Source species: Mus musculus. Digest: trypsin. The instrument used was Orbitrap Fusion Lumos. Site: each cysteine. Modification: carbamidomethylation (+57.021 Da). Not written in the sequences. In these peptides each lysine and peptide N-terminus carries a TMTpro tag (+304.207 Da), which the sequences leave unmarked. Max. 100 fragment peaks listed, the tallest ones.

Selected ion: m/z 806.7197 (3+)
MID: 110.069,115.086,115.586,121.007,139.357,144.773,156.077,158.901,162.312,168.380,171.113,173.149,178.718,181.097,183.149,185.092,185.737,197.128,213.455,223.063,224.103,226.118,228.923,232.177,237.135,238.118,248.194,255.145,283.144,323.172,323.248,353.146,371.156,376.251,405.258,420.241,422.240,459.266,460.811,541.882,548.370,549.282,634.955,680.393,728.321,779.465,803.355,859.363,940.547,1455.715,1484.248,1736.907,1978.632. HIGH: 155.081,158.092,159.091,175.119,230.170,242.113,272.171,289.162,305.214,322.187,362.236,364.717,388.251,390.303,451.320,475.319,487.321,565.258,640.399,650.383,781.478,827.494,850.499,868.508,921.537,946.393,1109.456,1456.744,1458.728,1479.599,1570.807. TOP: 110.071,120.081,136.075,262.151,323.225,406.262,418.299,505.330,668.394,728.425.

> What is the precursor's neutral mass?
2417.137 Da, i.e. (m/z − 1.00728) × 3.

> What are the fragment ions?
mz,ion
136.075,Y immonium
158.092,y1-NH3
175.119,y1
224.103,PGS-H2O internal
226.118,APG internal
242.113,PGS internal
262.151,y2
305.214,whole tag
371.156,PGSE internal
390.303,a1
418.299,b1
487.321,b2-H2O
505.330,b2
565.258,y5
640.399,a3
650.383,b3-H2O
668.394,b3
728.321,y6
781.478,b4
850.499,b5-H2O
859.363,y7
868.508,b5
921.537,b6-H2O
946.393,y8
1109.456,y9
1479.599,y13

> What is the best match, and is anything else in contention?
  LSYLSAPGSEYSMYSTDSR [99%]

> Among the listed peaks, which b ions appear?
b1, b2, b3, b4 and b5.